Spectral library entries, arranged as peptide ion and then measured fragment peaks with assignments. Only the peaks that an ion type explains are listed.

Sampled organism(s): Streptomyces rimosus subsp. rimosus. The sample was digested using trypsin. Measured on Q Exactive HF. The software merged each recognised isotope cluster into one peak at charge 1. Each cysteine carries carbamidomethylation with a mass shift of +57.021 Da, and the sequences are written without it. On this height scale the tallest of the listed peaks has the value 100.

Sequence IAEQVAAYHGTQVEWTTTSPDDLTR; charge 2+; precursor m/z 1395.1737
389.2516 Th / 7 = y3
442.2323 Th / 2 = b4
504.2797 Th / 6 = y4
612.3396 Th / 2 = b6
683.3758 Th / 3 = b7
716.3586 Th / 6 = y6
803.3919 Th / 3 = y7
846.4390 Th / 2 = b8
904.4405 Th / 3 = y8
983.4930 Th / 6 = b9
1005.4876 Th / 4 = y9
1040.5212 Th / 3 = b10
1106.5358 Th / 6 = y10
1141.5553 Th / 2 = b11
1269.6204 Th / 3 = b12
1292.6145 Th / 8 = y11
1368.6979 Th / 4 = b13
1421.6591 Th / 6 = y12
1497.7263 Th / 2 = b14
1520.7244 Th / 4 = y13
1648.7867 Th / 2 = y14
1683.8174 Th / 2 = b15
1749.8491 Th / 2 = y15
1788.8495 Th / 2 = y16-18
1806.8535 Th / 23 = y16
1943.9161 Th / 17 = y17
2106.9854 Th / 11 = y18
2249.0481 Th / 8 = y20
2286.0498 Th / 2 = b21
2348.1274 Th / 3 = y21
2789.3474 Th / 100 = prec
Posterior probability: 0.99

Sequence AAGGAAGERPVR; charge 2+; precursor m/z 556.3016
112.0876 Th / 1 = immonium R-17
115.0872 Th / 4 = a2
143.0820 Th / 4 = b2
175.1196 Th / 8 = y1
186.0876 Th / 1 = internal-AGG
229.1304 Th / 1 = a4
257.1249 Th / 3 = b4
300.1673 Th / 1 = a5
328.1631 Th / 1 = b5
371.2417 Th / 3 = y3
456.7580 Th / 1 = y9^2
527.3430 Th / 1 = y4
696.3815 Th / 5 = y6-17
741.3654 Th / 1 = b9
767.4182 Th / 4 = y7-17
909.4897 Th / 3 = a11
937.4866 Th / 1 = b11
952.4936 Th / 2 = y10-17
969.5226 Th / 2 = y10
1040.5614 Th / 3 = y11
1111.6007 Th / 100 = prec
Posterior probability: 0.99

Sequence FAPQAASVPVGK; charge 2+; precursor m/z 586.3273
84.0453 Th / 11 = immonium Q-17
84.0816 Th / 15 = immonium K-17
101.0717 Th / 17 = immonium Q
120.0814 Th / 47 = immonium F
129.1029 Th / 19 = y1-18
147.1133 Th / 13 = y1
186.1243 Th / 41 = y2-18
191.1186 Th / 25 = a2
204.1349 Th / 37 = y2
297.1571 Th / 24 = internal-APQ
368.1946 Th / 14 = internal-APQA
400.2569 Th / 100 = y4
657.3950 Th / 22 = y7
728.4328 Th / 61 = y8
838.4781 Th / 18 = y9-18
856.4870 Th / 14 = y9
936.5200 Th / 26 = y10-17
953.5446 Th / 72 = y10
Posterior probability: 0.99